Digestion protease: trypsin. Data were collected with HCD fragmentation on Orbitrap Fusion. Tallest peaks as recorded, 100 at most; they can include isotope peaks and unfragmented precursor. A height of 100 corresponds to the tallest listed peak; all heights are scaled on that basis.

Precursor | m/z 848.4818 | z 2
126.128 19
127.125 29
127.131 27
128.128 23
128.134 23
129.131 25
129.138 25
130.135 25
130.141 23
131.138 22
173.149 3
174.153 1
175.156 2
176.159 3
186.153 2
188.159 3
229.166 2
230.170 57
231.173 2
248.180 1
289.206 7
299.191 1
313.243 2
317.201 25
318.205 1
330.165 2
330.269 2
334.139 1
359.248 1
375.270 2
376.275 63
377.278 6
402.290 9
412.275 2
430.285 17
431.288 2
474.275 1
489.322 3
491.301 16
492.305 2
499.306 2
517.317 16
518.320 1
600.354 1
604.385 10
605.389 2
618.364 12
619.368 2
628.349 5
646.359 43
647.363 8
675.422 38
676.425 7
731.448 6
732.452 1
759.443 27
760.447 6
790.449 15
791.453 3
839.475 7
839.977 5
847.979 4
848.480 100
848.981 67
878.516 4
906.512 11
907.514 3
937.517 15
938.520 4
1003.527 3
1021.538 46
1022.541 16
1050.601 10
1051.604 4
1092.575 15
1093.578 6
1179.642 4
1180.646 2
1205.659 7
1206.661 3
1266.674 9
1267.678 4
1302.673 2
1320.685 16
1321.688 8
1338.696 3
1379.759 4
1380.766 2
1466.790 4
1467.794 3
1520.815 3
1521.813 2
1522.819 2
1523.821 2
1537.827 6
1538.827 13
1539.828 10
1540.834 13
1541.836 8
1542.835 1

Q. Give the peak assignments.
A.
376.275: y1 +K(tmt)
491.301: y2 +D
604.385: y3 +L
675.422: y4 +A
790.449: y5 +D
937.517: y6 +F
1050.601: y7 +L
1179.642: y8 +E
1266.674: y9 +S
1379.759: y10 +L
317.201: b1 +(tmt)-S
430.285: b2 +L
517.317: b3 +S
646.359: b4 +E
759.443: b5 +L
906.512: b6 +F
1021.538: b7 +D
1092.575: b8 +A
1205.659: b9 +L
1320.685: b10 +D
359.248: y1-NH3
474.275: y2-NH3
412.275: b2-H2O
499.306: b3-H2O
628.349: b4-H2O
1003.527: b7-H2O
1302.673: b10-H2O
289.206: a1
402.290: a2
489.322: a3
618.364: a4
731.448: a5
878.516: a6
839.475: parent-H2O^2
848.480: parent^2
330.165: int(LSE)
334.139: int(FDA)
230.170: tag ion
126.128: reporter ion
127.125: reporter ion
127.131: reporter ion
128.128: reporter ion
128.134: reporter ion
129.131: reporter ion
129.138: reporter ion
130.135: reporter ion
130.141: reporter ion
131.138: reporter ion
231.173: tag ion iso1
318.205: b1 iso1
377.278: y1 iso1
431.288: b2 iso1
492.305: y2 iso1
518.320: b3 iso1
605.389: y3 iso1
619.368: a4 iso1
647.363: b4 iso1
676.425: y4 iso1
732.452: a5 iso1
760.447: b5 iso1
791.453: y5 iso1
839.977: parent-H2O^2 iso1
848.981: parent^2 iso1
907.514: b6 iso1
938.520: y6 iso1
1022.541: b7 iso1
1051.604: y7 iso1
1093.578: b8 iso1
1180.646: y8 iso1
1206.661: b9 iso1
1267.678: y9 iso1
1321.688: b10 iso1
1380.766: y10 iso1

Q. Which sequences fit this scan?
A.
1. (tmt)-SLSELFDALDK(tmt) | 0.99

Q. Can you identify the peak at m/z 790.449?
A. The peak at m/z 790.449 is assigned to y5, which represents the last 5 residues (DALDK), charge 1+.

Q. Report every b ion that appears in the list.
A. b1, b2, b3, b4, b5, b6, b7, b8, b9 and b10.